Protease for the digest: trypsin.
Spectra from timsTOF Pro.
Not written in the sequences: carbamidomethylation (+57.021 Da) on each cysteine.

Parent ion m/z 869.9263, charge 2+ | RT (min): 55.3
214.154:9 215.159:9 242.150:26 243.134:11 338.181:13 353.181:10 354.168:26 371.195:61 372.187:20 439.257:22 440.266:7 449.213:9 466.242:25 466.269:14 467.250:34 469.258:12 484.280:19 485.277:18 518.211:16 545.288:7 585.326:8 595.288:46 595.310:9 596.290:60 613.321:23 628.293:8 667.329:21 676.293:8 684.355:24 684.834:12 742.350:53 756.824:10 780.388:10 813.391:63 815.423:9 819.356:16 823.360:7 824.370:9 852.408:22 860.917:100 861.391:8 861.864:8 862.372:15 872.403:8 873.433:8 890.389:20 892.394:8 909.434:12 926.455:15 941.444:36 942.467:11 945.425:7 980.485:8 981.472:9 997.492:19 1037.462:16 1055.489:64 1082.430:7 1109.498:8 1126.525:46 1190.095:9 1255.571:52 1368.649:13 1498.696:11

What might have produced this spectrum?
QLEIEANQAFEQYR, probability 0.99

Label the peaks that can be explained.
214.154 a2, 242.150 b2, 243.134 int LE, 338.181 y2, 353.181 b3-H2O, 354.168 b3-NH3, 371.195 b3, 449.213 y3-NH3, 466.242 y3, 466.269 b4-H2O, 467.250 b4-NH3, 484.280 b4, 585.326 a5, 595.288 y4, 595.310 b5-H2O, 596.290 b5-NH3, 613.321 b5, 628.293 y10(2+), 667.329 b6-NH3, 684.355 b6, 684.834 y11(2+), 742.350 y5, 780.388 b7-H2O, 813.391 y6, 860.917 precursor-H2O(2+), 909.434 b8-NH3, 926.455 b8, 941.444 y7, 980.485 b9-NH3, 997.492 b9, 1037.462 y8-H2O, 1055.489 y8, 1109.498 y9-NH3, 1126.525 y9, 1255.571 y10, 1368.649 y11

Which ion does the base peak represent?
Assignment for m/z 860.917: precursor-H2O(2+), i.e. the whole peptide after loss of water.